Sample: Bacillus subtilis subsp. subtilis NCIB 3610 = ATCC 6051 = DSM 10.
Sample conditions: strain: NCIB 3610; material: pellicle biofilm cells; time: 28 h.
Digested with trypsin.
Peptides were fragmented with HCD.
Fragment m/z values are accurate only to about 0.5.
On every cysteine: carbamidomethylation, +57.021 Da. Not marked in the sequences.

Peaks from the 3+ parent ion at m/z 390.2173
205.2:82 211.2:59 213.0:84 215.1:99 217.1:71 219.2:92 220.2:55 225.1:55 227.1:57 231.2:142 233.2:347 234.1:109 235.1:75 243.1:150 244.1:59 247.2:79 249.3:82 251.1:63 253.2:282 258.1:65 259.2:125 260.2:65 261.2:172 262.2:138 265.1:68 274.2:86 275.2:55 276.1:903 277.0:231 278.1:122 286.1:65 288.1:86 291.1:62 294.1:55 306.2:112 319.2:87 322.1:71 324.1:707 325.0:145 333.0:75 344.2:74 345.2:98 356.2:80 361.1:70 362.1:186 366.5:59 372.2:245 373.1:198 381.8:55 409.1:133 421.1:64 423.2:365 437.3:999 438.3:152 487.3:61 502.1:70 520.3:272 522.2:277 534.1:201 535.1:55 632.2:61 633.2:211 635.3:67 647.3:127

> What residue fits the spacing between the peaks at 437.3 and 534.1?
That is a gap of 96.8, so it matches proline (P) (residue mass 97.1).

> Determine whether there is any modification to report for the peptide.
No, none to report.

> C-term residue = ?
Glutamate, written E.

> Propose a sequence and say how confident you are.
DHAIPLVFKE
Confidence: 99%
Other contenders: n/a

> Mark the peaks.
219.2 = b4²⁺, 225.1 = a2, 253.2 = b2, 258.1 = y2-H2O, 276.1 = y2, 324.1 = b3 or b6²⁺, 423.2 = y3, 437.3 = b4, 438.3 = b4 isotope, 522.2 = y4, 534.1 = b5, 535.1 = b5 isotope, 635.3 = y5, 647.3 = b6

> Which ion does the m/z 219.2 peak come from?
That peak, m/z 219.2, is b4²⁺: the first 4 residues (DHAI), charge 2+.